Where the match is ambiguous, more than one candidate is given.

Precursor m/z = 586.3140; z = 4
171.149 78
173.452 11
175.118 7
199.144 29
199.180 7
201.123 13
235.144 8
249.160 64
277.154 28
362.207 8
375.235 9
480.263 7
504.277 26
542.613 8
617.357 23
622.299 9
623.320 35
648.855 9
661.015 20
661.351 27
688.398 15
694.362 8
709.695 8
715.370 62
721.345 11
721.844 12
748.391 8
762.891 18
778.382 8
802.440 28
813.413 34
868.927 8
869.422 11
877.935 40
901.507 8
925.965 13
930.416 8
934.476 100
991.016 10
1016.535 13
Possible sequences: {"VVYIIETHNEKDVNALETVR": 0.99}
Modifications: none
Calculated mass: 2341.2278 Da
Error: -0.4 ppm
Source protein: PucR family transcriptional regulator (CLOSTASPAR_02610, C0D029)
Labelled peaks:
934.476,y16^2
171.149,a2
249.160,int YI-CO
715.370,y18^3
877.935,y15^2
623.320,y16^3
813.413,y14^2
199.144,b2
802.440,y7
277.154,int YI
661.351,y17^3 isotope
504.277,y4
617.357,y5
661.015,y17^3
762.891,y13^2
688.398,y6
925.965,y16-NH3^2
1016.535,y9
201.123,int TV
869.422,y15-NH3^2
991.016,y17^2
375.235,y3
868.927,y15-H2O^2
748.391,y19^3
694.362,y12^2
542.613,y14^3
901.507,y8
362.207,b3
175.118,y1

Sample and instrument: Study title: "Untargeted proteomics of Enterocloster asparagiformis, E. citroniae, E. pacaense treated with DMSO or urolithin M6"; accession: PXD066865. Experimental condition: material: cell lysate; treatment: vehicle (DMSO); time: 4 h. Digestion of the proteins employed trypsin. The experiment used Orbitrap Fusion as its mass spectrometer.